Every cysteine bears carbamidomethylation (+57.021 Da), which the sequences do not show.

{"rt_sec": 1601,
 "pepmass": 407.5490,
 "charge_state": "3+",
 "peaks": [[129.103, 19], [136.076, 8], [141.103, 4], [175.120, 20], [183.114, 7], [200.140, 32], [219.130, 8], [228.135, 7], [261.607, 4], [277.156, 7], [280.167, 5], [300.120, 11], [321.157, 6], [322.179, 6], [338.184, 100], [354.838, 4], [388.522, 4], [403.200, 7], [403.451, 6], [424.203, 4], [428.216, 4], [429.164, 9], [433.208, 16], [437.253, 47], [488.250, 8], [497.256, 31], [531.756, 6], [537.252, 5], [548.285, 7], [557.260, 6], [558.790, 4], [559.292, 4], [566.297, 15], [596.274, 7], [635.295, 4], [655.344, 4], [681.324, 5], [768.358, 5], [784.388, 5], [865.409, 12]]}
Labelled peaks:
m/z 338.184: y2
m/z 437.253: y3
m/z 200.140: a2
m/z 497.256: y8^2+
m/z 175.120: y1
m/z 433.208: y7^2+
m/z 566.297: y4
m/z 865.409: y7
m/z 300.120: int(PSD)
m/z 429.164: int(PSDE)
m/z 219.130: y3^2+
m/z 136.076: Imm-Y
m/z 488.250: y8-18^2+
m/z 548.285: y4-18
m/z 228.135: b2
m/z 321.157: y2-17
m/z 768.358: y6
m/z 681.324: y5
m/z 784.388: b7
m/z 428.216: int(KPSD)
m/z 424.203: y7-18^2+
m/z 655.344: b6
Leading candidate: NIKPSDEVYR
ID confidence: 0.99
PTMs: none | Precursor mass error: +4.5 ppm | Bonds covered: 8 of 9 | From protein: Pre-mRNA-processing factor 39 (PRPF39, Q86UA1) | Position in protein: 144-153 | Measured neutral mass: 1219.625 Da

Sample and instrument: Sample species: Homo sapiens. The peptide ions were fragmented by HCD.